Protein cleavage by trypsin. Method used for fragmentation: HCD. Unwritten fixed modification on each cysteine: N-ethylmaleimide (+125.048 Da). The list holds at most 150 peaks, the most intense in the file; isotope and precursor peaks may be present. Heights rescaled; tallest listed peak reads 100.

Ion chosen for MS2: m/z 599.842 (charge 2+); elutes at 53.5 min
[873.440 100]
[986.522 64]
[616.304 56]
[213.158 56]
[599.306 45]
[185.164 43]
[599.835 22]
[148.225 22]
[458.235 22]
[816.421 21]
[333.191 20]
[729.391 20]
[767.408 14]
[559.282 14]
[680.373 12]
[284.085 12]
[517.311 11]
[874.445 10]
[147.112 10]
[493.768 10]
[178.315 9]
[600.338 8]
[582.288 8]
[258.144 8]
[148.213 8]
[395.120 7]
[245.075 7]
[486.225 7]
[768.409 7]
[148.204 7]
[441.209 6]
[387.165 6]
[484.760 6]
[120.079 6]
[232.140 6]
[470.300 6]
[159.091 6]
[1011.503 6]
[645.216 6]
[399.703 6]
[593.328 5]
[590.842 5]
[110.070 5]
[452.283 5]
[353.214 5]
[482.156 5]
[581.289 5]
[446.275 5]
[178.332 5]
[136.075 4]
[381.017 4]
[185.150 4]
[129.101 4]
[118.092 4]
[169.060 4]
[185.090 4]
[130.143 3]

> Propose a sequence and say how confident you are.
VLIGSLGTPEGR [99%]

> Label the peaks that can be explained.
232.140	y2+ +GR
458.235	y4+ +PE
559.282	y5+ +T
616.304	y6+ +G
729.391	y7+ +L
816.421	y8+ +S
873.440	y9+ +G
986.522	y10+ +I
493.768	y10++
213.158	b2+ +VL
470.300	b5+ +IGS
441.209	y4-NH3+
399.703	y8-H2O++
484.760	y10-H2O++
452.283	b5-H2O+
185.164	a2+
590.842	precursor-H2O++
258.144	internal IGS
874.445	y9+ isotope
Likely also present: EGDESYALWK (2+), giving y1+ 147.112, y2+ 333.191, y3+ 446.275, y4+ 517.311, y5+ 680.373, y6+ 767.408